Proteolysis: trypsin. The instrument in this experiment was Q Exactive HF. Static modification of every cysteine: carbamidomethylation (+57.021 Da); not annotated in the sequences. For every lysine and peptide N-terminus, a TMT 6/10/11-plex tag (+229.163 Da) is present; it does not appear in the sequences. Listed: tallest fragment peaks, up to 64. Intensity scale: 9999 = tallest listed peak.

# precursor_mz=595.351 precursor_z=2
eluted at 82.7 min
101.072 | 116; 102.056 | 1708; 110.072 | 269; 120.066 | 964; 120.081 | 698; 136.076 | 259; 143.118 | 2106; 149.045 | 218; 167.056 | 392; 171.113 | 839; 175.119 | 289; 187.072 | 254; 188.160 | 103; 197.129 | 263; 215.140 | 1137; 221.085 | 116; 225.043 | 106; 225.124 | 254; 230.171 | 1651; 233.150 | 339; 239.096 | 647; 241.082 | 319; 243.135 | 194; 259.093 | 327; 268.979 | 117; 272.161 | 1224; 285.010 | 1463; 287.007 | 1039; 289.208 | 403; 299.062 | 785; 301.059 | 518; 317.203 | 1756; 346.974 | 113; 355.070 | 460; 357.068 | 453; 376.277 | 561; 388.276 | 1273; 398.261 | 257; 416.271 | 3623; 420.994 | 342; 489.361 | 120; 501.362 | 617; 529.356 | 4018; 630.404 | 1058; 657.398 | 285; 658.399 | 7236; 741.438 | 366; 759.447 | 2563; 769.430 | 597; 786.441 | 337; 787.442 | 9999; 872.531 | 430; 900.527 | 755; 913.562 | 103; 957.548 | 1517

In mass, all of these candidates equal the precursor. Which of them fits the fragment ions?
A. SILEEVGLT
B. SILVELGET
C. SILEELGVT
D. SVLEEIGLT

Option D, SVLEEIGLT. b and y ions with a match: 5 for A, 2 for B, 2 for C and 9 for D.

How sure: 0.99
Peak assignments: y1 at 120.066, y2 at 233.150, b1 at 317.203, b2 at 416.271, b3 at 529.356, b4 at 658.399, b5 at 787.442, b6 at 900.527, b7 at 957.548, y1-H2O at 102.056, y2-H2O at 215.140, y3-H2O at 272.161, b2-H2O at 398.261, b5-H2O at 769.430, a1 at 289.208, a2 at 388.276, a3 at 501.362, a4 at 630.404, a5 at 759.447, a6 at 872.531, internal IG-CO at 143.118, internal IG at 171.113, internal LE-H2O at 225.124, internal EE-H2O at 241.082, internal LE at 243.135, internal EE at 259.093, cleaved tag at 230.171